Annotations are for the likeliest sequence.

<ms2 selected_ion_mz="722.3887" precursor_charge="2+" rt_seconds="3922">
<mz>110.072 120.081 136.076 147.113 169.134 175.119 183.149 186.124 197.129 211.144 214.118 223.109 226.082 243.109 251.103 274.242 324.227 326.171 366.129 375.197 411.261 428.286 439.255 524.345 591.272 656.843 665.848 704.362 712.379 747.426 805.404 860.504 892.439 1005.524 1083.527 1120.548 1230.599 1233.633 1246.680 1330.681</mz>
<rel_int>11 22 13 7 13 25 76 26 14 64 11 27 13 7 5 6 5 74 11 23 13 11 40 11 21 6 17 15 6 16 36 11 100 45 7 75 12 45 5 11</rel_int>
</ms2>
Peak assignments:
y1	175.119
y3	375.197
y5	591.272
y6	704.362
y7	805.404
y8	892.439
y9	1005.524
y10	1120.548
y11	1233.633
y12	1330.681
y12^2	665.848
b2	211.144
b3	324.227
b4	439.255
y12-H2O^2	656.843
a2	183.149
a4	411.261
internal PLD	326.171
Proposed peptide: LPLDLSTLTDAER 99%
Calculated mass: 1442.7617 Da | Error: +0.8 ppm | Bonds covered: 10 of 12 | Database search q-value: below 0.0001 | Source protein: Large ribosomal subunit protein mL55 (mRpL55, Q9VE04) | Measured neutral mass: 1442.763 Da

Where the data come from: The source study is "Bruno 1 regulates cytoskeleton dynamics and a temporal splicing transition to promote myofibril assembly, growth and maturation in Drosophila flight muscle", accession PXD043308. Organism(s): Drosophila melanogaster. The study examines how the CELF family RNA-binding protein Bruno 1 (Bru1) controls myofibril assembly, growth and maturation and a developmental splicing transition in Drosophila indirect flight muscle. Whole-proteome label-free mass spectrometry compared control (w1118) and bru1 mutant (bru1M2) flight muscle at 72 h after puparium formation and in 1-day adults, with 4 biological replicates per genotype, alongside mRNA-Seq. Sample details: material: flight muscle. The protein sample was treated with trypsin for digestion. These are HCD spectra acquired on Q Exactive HF.